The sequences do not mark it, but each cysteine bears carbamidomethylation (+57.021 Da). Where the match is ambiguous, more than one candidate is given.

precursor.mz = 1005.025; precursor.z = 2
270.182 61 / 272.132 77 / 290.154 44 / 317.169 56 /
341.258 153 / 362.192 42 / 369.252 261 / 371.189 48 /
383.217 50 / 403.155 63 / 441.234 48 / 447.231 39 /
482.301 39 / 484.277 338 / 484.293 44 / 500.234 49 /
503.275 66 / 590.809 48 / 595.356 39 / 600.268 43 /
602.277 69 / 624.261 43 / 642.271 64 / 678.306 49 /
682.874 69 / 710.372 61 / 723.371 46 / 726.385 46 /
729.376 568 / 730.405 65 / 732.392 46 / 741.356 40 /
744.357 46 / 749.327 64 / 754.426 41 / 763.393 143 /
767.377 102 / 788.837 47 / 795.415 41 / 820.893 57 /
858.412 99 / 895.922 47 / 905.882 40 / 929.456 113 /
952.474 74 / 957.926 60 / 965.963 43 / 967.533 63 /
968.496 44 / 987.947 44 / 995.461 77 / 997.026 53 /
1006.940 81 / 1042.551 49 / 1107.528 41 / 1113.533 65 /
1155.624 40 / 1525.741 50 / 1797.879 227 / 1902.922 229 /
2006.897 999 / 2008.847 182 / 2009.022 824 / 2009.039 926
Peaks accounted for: 503.275: y4, 729.376: y6, 858.412: y7, 929.456: y8, 1042.551: y9, 1155.624: y10, 763.393: y14 2+, 820.893: y15 2+, 270.182: b3, 369.252: b4, 484.277: b5, 710.372: b7, 2009.039: precursor, 371.189: internal VGVD
ID: IVGVDPEGSILAEPEELNK [very high, 99%]
Modified residues: none | Cleavages seen: 10 of 18 | Observed mass: 2008.035 Da | Order not fixed by the main ion series: I1-G3, P6-E7, G8-S9, P14-E15, E16-K19

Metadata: Digestion enzyme: trypsin. Measurements were performed with timsTOF Pro as the instrument.